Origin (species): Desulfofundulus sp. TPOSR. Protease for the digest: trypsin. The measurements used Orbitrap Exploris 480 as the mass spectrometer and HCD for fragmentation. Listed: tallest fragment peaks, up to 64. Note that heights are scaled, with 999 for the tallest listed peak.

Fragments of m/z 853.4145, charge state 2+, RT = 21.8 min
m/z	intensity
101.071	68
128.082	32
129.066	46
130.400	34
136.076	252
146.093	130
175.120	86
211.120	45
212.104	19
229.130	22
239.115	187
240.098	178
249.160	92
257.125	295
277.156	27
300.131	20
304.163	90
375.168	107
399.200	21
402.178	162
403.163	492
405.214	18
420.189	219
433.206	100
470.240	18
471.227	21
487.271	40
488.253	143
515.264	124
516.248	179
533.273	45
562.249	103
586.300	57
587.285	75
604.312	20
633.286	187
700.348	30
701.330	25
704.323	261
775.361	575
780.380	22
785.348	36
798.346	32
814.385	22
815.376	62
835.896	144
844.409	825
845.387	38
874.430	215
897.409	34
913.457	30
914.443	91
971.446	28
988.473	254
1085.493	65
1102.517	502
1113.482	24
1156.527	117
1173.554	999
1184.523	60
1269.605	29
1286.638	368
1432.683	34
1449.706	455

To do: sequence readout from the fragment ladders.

Precursor neutral mass is 1704.814 Da (m/z 853.4145, charge state 2+).

Beginning at water plus a proton (19.018), read the y ions from the C-terminus:
y1 175.120: +156.102 = R
y2 304.163: +129.043 = E
y3 433.206: +129.043 = E
y4 562.249: +129.043 = E
y5 633.286: +71.037 = A
y6 704.323: +71.037 = A
y7 775.361: +71.038 = A
y8 874.430: +99.069 = V
y9 988.473: +114.043 = N
y10 1102.517: +114.044 = N
y11 1173.554: +71.037 = A
y12 1286.638: +113.084 = L/I
y13 1449.706: +163.068 = Y
MH+ minus the last y ion: 256.12 = possibly Q + Q

Starting from a proton (1.007), the b series reads from the N-terminus:
b2 257.125: +256.118 = possibly Q + Q
b3 420.189: +163.064 = Y
b4 533.273: +113.084 = L/I
b5 604.312: +71.039 = A

These singly charged ions give only part of the sequence: (256.118 Da)YLANNVAAAEEER. L = Leu or Ile.

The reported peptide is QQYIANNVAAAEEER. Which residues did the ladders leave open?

The gap of 256.118 is QQ, calculated 256.117.
Whole peptide: calculated 1704.807 Da, measured 1704.814.

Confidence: confident
Interpreted peaks: a1 at 101.071 | immonium Y at 136.076 | y1 at 175.120 | a2 at 229.130 | b2-H2O at 239.115 | b2-NH3 at 240.098 | int YI-CO at 249.160 | b2 at 257.125 | int YI at 277.156 | int ANN at 300.131 | y2 at 304.163 | int ANNV at 399.200 | b3-H2O at 402.178 | b3-NH3 at 403.163 | int QYI at 405.214 | b3 at 420.189 | y3 at 433.206 | b4-H2O at 515.264 | b4-NH3 at 516.248 | b4 at 533.273 | y4 at 562.249 | b5-H2O at 586.300 | y11++ at 587.285 | b5 at 604.312 | y5 at 633.286 | b6-H2O at 700.348 | b6-NH3 at 701.330 | y6 at 704.323 | y7 at 775.361 | y14-H2O++ at 780.380 | b7-H2O at 814.385 | b7-NH3 at 815.376 | precursor-H2O++ at 844.409 | y8 at 874.430 | b8-H2O at 913.457 | b8-NH3 at 914.443 | y9-NH3 at 971.446 | y9 at 988.473 | y10-NH3 at 1085.493 | y10 at 1102.517 | y11-NH3 at 1156.527 | y11 at 1173.554 | y12-NH3 at 1269.605 | y12 at 1286.638 | y13-NH3 at 1432.683 | y13 at 1449.706